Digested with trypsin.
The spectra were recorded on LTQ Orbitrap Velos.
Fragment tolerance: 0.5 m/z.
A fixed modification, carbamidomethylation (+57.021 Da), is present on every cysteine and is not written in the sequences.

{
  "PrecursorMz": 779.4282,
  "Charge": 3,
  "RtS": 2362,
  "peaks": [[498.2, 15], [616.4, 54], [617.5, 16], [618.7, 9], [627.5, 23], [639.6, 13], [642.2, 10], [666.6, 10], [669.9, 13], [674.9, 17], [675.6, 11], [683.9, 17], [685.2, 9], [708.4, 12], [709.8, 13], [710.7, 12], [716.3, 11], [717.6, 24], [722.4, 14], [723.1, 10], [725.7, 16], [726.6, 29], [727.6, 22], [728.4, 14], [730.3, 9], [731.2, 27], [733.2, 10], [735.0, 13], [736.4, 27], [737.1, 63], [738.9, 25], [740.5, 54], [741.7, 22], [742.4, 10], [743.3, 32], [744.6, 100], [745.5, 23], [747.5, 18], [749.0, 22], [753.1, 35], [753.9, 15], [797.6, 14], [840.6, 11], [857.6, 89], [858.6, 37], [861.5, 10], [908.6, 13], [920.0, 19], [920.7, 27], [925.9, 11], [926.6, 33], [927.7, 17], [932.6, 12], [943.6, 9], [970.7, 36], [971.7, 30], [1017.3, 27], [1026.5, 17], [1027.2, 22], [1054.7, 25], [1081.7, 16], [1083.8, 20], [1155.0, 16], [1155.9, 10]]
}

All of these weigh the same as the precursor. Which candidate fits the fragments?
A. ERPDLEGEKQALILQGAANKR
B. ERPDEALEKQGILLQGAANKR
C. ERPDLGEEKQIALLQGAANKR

A fits best.

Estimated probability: 0.99
Annotation:
616.4	y6
617.5	y6 isotope
627.5	b11²⁺
642.2	y12²⁺
740.5	b13²⁺ or b6
744.6	y7
745.5	y7 isotope
857.6	y8
858.6	y8 isotope
920.0	y17²⁺
926.6	b8
927.7	b8 isotope
970.7	y9
1054.7	b9
1081.7	b20²⁺
1083.8	y10